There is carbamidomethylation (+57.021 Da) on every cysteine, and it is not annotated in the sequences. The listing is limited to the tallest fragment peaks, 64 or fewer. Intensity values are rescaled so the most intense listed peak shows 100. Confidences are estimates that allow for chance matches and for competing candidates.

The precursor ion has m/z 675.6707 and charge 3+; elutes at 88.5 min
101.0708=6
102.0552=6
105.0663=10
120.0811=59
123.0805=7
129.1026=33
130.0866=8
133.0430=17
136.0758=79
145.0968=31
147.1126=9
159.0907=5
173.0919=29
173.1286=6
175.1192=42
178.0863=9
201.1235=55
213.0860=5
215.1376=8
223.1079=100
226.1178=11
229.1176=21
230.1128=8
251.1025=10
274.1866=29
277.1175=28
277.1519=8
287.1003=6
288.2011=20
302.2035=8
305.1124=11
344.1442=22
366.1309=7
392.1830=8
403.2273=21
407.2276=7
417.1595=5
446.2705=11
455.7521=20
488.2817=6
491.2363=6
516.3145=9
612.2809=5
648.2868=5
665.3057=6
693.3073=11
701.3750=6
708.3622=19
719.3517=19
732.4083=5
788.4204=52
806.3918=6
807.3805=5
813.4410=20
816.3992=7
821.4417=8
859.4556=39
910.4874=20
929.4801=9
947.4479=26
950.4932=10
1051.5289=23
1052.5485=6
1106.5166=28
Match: TAEDLYLLSCAGNTIEVR
How sure: 0.99
Modifications: only the fixed ones; Calculated monoisotopic mass: 2023.9885 Da; Precursor mass error: +0.9 ppm; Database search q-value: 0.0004; Organism: Phaeodactylum tricornutum; Measured neutral mass: 2023.990 Da; Stretches of unproven order: T1-A2, E3-D4, L5-Y6, S9-C10, G12-T14
Ions assigned: 175.1192 (y1) | 274.1866 (y2) | 403.2273 (y3) | 516.3145 (y4) | 788.4204 (y7) | 859.4556 (y8) | 1106.5166 (y10) | 173.0919 (b2) | 417.1595 (b4) | 693.3073 (b6) | 806.3918 (b7) | 145.0968 (a2) | 392.1830 (int(DLY)) | 102.0552 (imm. E) | 133.0430 (imm. C(cam)) | 136.0758 (imm. Y)

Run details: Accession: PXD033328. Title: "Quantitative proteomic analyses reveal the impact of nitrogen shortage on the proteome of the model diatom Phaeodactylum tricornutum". Sample species: Phaeodactylum tricornutum. Sample conditions: strain: Pt1 CCMP2561; material: cells; time: 7 days. Peptides were produced with trypsin as the protease. Tandem mass spectra were obtained on Q Exactive HF by means of HCD fragmentation.